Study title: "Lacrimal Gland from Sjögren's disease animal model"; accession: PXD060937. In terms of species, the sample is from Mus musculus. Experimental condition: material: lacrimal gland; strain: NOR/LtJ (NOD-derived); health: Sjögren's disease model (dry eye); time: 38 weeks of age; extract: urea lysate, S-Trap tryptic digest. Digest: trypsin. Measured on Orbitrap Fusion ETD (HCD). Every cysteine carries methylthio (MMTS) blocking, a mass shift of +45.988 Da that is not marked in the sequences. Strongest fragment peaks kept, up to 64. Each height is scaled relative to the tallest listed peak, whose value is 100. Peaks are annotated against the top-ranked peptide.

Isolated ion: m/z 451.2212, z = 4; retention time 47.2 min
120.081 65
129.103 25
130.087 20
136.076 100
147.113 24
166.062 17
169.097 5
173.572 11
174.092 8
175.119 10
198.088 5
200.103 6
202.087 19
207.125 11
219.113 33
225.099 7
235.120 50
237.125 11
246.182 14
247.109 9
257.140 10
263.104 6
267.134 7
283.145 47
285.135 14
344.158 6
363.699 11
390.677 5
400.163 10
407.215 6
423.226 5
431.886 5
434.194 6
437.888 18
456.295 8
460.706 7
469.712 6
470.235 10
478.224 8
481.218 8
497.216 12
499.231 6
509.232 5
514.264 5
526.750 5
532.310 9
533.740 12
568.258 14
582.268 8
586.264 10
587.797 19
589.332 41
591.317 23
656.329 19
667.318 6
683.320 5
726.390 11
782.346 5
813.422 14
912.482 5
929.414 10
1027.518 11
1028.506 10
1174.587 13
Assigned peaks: 136.076: imm Y, 120.081: imm F, 235.120: internal PH, 589.332: y6, 219.113: a2, 129.103: y1-H2O, 147.113: y1, 130.087: y1-NH3, 656.329: y12²⁺, 587.797: y11²⁺, 437.888: y12³⁺, 813.422: y8, 285.135: internal HF, 246.182: y2, 1174.587: y11, 497.216: internal PHFD, 207.125: internal PH-CO, 726.390: y7, 363.699: y7²⁺, 1027.518: y10, 470.235: y13³⁺, 257.140: internal HF-CO, 400.163: internal HFD, 247.109: b2, 532.310: y5, 225.099: internal SH, 263.104: internal FD, 499.231: internal HFDV, 200.103: internal AQ, 344.158: internal GSAQ, 407.215: y8²⁺, 683.320: internal PHFDVS, 514.264: y10²⁺
What it could be:
1) T(-h2o)YFPHFDVSHGSAQVK - very likely
PTMs: dehydration on T1; Elemental formula: C84H116N22O23; Explained intensity: 66%; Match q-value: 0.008; Residues the ladder does not order: T1-Y2, D7-V8, S12-Q14